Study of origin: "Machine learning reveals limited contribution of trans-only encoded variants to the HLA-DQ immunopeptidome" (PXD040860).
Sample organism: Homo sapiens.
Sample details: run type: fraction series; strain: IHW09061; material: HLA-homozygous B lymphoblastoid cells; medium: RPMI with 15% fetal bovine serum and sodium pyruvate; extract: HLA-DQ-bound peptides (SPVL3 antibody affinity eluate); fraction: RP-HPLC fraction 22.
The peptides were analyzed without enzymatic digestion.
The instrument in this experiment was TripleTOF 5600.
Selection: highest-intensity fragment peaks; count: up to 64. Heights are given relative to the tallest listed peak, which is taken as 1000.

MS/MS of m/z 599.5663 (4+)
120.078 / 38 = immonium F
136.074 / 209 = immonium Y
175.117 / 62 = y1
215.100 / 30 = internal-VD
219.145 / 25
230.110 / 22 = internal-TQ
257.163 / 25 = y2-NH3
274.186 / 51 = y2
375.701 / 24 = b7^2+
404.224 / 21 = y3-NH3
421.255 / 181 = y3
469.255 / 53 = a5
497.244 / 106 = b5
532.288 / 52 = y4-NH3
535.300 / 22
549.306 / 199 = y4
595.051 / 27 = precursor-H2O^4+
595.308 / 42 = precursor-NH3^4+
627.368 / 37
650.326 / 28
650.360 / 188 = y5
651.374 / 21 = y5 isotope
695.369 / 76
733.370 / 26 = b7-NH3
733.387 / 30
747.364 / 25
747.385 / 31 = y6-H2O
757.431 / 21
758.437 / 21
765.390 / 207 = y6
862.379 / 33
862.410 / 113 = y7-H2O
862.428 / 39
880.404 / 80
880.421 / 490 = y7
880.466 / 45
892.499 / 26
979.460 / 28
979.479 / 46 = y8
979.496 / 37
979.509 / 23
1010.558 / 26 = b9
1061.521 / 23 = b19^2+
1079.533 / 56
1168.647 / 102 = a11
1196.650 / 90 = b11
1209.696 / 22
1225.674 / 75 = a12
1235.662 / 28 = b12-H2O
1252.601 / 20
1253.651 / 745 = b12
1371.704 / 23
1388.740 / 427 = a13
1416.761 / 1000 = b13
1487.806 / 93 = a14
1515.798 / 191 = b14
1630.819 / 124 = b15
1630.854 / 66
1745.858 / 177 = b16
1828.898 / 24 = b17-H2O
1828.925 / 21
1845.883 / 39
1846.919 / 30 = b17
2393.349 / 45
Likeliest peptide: PGRGEPRFISVGYVDDTQFVR (confidence 0.99)
Modifications: none
Monoisotopic mass: 2394.2080 Da
Precursor mass error: +11.7 ppm
Cleavages seen: 13 of 20
Neutral mass: 2394.236 Da
Order not shown by the fragments: P1-E5, P6-R7, F8-I9, S10-V11